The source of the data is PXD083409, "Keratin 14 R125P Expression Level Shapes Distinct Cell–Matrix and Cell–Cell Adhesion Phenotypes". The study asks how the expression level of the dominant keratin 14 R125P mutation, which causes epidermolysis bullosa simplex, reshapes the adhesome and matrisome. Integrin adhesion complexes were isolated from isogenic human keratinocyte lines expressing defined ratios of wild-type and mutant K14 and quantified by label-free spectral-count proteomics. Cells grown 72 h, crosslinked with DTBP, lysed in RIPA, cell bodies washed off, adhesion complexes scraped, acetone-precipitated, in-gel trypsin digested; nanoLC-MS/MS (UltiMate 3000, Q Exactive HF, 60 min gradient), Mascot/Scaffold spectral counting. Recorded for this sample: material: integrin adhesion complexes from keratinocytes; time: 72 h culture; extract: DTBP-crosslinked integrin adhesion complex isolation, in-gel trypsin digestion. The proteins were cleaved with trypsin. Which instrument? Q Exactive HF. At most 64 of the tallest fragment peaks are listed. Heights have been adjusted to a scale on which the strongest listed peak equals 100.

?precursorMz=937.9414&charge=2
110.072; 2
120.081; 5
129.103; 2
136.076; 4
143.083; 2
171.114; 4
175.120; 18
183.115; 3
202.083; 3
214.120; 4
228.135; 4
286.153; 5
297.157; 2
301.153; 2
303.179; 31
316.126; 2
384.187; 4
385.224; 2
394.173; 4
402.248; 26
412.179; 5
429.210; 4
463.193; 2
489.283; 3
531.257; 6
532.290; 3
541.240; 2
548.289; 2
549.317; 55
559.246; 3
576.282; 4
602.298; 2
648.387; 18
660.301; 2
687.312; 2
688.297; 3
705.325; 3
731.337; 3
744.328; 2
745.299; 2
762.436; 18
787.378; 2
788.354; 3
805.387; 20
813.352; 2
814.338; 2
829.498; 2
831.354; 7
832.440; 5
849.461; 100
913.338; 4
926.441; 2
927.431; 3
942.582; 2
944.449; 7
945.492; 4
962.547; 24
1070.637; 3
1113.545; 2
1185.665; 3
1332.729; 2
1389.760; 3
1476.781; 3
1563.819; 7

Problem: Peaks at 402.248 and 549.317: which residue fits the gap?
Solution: The observed gap, 147.069, agrees with the residue mass of phenylalanine (F), 147.068.

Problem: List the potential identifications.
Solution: LGGSNFEGC[Trioxidation]ISNVFVQR (0.90)

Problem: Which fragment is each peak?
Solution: 175.120 is y_1, 303.179 is y_2, 402.248 is y_3, 549.317 is y_4, 648.387 is y_5, 762.436 is y_6, 849.461 is y_7, 962.547 is y_8, 1113.545 is y_9, 171.114 is b_2, 228.135 is b_3, 429.210 is b_5, 576.282 is b_6, 705.325 is b_7, 913.338 is b_9, 286.153 is y_2-NH3, 385.224 is y_3-NH3, 532.290 is y_4-NH3, 832.440 is y_7-NH3, 297.157 is b_4-H2O, 687.312 is b_7-H2O, 688.297 is b_7-NH3, 744.328 is b_8-H2O, 548.289 is a_6, 202.083 is int(SN), 214.120 is int(NV), 301.153 is int(SNV), 316.126 is int(GGSN), 120.081 is immonium F